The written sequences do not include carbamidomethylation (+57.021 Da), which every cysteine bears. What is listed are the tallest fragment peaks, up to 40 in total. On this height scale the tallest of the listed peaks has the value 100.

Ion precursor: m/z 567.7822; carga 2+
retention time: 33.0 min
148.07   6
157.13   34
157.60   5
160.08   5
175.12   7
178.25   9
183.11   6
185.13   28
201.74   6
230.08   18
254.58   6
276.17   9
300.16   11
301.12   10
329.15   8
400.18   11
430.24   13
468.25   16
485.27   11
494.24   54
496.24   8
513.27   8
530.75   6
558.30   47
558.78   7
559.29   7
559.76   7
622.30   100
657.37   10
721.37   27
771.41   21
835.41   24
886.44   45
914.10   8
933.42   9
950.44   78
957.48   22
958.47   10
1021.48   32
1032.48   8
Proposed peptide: IADNVQAM(+15.99)TR
Probability correct: 99%
Modifications: oxidation on M8
Chemical formula: C45H79N15O17S
Precursor mass error: -0.1 ppm
Taxon: Caenorhabditis elegans
Measured neutral mass: 1133.550 Da
Interpreted peaks:
157.13 a2
175.12 y1
185.13 b2
230.08 int. DN
276.17 y2
300.16 b3
301.12 int. ADN
329.15 int. DNV
400.18 int. ADNV
430.24 y4-CH4SO
485.27 a5
494.24 y4
496.24 b5-NH3
513.27 b5
558.30 y5-CH4SO
558.78 precursor-H2O 2+
622.30 y5
657.37 y6-CH4SO
721.37 y6
771.41 y7-CH4SO
835.41 y7
886.44 y8-CH4SO
933.42 y8-NH3
950.44 y8
957.48 y9-CH4SO
1021.48 y9

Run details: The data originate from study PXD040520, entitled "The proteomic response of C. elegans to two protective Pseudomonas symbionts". The sample analysed here came from Caenorhabditis elegans. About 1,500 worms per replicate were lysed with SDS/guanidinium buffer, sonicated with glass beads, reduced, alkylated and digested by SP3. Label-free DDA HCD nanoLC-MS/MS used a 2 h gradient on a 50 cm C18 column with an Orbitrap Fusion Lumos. Experimental condition: material: whole body; genotype: wild type; treatment: Escherichia coli OP50 (control); time: 12 h post L4 (young adult); medium: peptone-free medium plates. Proteins were cut into peptides with trypsin. Which instrument and fragmentation? Orbitrap Fusion Lumos and HCD.